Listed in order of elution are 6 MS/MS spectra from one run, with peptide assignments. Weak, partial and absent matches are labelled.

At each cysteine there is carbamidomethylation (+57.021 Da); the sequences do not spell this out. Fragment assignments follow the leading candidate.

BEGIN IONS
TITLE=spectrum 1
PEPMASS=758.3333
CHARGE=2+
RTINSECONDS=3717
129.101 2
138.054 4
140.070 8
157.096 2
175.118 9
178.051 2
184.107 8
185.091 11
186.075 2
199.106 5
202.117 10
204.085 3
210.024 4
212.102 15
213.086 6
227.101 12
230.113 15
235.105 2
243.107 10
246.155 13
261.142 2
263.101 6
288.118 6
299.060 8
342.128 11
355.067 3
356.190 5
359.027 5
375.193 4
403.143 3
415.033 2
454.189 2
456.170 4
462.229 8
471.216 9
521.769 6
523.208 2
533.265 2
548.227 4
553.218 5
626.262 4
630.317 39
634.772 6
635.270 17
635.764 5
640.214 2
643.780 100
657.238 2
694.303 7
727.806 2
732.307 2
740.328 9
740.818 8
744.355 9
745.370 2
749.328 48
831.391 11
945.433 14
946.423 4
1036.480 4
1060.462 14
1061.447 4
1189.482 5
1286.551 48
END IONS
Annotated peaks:
643.780: y12²⁺
1286.551: y12
749.328: p-H2O²⁺
630.317: y6
635.270: y12-NH3²⁺
230.113: b2
212.102: b2-H2O
1060.462: y10
945.433: y9
246.155: y2
227.101: int. PE
831.391: y8
342.128: int. PED
202.117: a2
744.355: y7
175.118: y1
462.229: y4
694.303: y13²⁺
288.118: int. ASE
634.772: y12-H2O²⁺
213.086: b2-NH3
199.106: int. TP
553.218: b5-H2O
456.170: int. PEDN
375.193: y3
533.265: y5
Putative peptide: QTPEDNSNPASEAR
Confidence: almost certain, 99%

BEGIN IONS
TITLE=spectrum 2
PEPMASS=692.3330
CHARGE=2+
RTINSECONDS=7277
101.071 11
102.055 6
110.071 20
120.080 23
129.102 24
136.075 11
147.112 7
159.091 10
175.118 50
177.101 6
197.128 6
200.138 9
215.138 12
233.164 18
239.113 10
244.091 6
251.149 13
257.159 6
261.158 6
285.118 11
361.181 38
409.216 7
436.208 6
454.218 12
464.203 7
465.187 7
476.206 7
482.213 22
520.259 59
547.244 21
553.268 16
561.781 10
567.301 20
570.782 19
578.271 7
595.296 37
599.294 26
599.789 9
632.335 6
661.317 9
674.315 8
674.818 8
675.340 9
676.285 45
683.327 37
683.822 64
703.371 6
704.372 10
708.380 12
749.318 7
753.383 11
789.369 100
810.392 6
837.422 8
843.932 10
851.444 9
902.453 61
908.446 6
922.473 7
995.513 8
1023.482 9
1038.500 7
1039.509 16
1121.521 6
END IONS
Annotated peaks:
789.369: y7
683.822: p-NH3²⁺
902.453: y8
520.259: y9²⁺
175.118: y1
676.285: y6
361.181: y3
595.296: b5
683.327: p-H2O²⁺
599.294: y11²⁺
482.213: b4
547.244: y5
567.301: a5
110.071: immonium H
570.782: y10²⁺
1039.509: y9
251.149: int. HL
454.218: a4
708.380: b6
159.091: immonium W
239.113: int. TH
561.781: y10-H2O²⁺
1023.482: b9
837.422: b7
409.216: int. GTHL
476.206: y4
464.203: b4-H2O
102.055: immonium E
Putative peptide: WGTHLIEADADR
Confidence: almost certain, 99%

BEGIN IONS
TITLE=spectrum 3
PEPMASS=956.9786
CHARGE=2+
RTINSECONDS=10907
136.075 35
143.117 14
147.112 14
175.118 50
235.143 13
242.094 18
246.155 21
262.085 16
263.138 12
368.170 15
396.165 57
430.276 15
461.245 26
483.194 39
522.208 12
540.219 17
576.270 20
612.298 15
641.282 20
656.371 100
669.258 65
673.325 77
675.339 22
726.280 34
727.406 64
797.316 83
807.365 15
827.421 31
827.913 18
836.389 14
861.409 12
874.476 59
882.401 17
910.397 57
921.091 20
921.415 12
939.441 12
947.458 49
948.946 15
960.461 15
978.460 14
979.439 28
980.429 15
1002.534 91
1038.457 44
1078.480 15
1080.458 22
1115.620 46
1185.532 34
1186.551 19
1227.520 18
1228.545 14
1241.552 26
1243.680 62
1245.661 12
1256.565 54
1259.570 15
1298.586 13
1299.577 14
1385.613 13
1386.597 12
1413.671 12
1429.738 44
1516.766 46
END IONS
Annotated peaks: no ion series assigned
Putative peptide: no peptide assigned

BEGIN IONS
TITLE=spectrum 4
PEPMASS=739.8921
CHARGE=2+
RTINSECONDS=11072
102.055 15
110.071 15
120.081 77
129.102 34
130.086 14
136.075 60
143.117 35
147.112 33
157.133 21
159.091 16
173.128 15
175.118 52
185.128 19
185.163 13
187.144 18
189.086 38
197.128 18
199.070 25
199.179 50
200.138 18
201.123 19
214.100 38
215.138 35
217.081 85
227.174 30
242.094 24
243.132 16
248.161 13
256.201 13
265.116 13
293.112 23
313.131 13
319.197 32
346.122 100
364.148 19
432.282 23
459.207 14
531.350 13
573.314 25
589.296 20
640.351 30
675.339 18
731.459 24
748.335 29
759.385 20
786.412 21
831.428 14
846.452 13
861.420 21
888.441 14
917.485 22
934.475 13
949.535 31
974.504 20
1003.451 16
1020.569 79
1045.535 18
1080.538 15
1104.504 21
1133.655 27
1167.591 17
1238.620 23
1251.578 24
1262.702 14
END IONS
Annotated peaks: no ion series assigned
Putative peptide: no confident match

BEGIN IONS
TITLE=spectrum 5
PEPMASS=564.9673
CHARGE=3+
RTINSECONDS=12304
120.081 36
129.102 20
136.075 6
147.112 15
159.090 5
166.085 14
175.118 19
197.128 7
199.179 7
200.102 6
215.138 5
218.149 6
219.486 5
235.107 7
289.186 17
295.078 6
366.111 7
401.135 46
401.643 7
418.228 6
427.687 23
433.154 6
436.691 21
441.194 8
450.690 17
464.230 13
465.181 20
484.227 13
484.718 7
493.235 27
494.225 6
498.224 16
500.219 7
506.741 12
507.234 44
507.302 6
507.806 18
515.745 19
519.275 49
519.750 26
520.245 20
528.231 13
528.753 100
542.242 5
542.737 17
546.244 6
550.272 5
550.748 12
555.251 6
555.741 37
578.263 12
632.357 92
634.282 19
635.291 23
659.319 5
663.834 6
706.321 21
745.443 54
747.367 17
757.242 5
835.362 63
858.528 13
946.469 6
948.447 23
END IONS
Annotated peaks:
632.357: y6
835.362: b8
745.443: y7
519.275: y5
635.291: b6
948.447: b9
706.321: b7
465.181: b4
129.102: y1-H2O
289.186: y3
147.112: y1
858.528: y8
578.263: b5
366.111: b3
418.228: y4
295.078: b2
218.149: y2
550.272: a5
Putative peptide: M[+15.9949]M[+15.9949]AVLGAELILTEAAK
Confidence: almost certain, 99%

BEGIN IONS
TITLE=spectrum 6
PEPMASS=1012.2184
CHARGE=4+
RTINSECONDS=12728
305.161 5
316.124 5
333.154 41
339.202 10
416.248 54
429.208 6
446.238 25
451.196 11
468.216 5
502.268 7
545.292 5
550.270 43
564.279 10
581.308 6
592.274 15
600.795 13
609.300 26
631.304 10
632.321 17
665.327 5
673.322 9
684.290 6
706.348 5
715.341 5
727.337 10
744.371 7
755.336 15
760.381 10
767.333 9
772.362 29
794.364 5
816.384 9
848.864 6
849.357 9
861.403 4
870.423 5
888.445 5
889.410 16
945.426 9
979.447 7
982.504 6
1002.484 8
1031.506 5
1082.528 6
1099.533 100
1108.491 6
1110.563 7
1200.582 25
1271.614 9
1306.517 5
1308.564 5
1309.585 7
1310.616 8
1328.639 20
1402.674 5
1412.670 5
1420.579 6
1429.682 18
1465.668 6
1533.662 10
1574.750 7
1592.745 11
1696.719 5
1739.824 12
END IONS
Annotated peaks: no ion series assigned
Putative peptide: no peptide assigned
Several fragments fit a peptide of similar m/z: NAFLYYPIQYEGQECSNNIFYTGATPNQQSEPATK, 4+, precursor 1011.72. Ions: b3 333.154, y4 416.248, b4 446.238, y5 545.292, b5 609.300, y6 632.321, y7 760.381, b6 772.362, y8 888.445, b8 982.504, y9 1002.484, y10 1099.533, b9 1110.563, y11 1200.582, y13 1328.639, b11 1402.674, y16 1739.824

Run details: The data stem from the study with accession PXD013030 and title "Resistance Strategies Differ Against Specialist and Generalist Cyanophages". Conditions of this sample: organism: Synechococcus; treatment: cyanophage infection. Digestion was done with trypsin. MS instrument: Q Exactive | fragmentation: HCD.